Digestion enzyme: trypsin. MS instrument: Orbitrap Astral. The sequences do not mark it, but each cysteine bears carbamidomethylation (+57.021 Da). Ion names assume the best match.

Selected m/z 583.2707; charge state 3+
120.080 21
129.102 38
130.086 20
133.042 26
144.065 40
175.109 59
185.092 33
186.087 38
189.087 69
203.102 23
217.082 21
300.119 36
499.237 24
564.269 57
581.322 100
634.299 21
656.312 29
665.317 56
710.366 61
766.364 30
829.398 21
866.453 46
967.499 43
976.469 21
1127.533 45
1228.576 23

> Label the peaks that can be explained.
y4 at 581.32 | y5 at 710.37 | y7 at 866.45 | y8 at 967.50 | y9 at 1127.53 | y9(2+) at 564.27 | y10 at 1228.58 | y11(2+) at 665.32 | y13(2+) at 766.36 | b2 at 217.08 | y1-H2O at 129.10 | y1-NH3 at 130.09 | y11-H2O(2+) at 656.31 | b3-H2O at 300.12 | a2 at 189.09 | int TT-CO at 175.11 | int TT-H2O at 185.09 | int TT at 203.10 | immonium F at 120.08 | immonium C(cam) at 133.04

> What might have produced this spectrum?
DTTTTTCTGVEMFRK - 99%

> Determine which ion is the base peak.
That's y4 at m/z 581.322, in other words the last 4 residues (MFRK), charge 1+.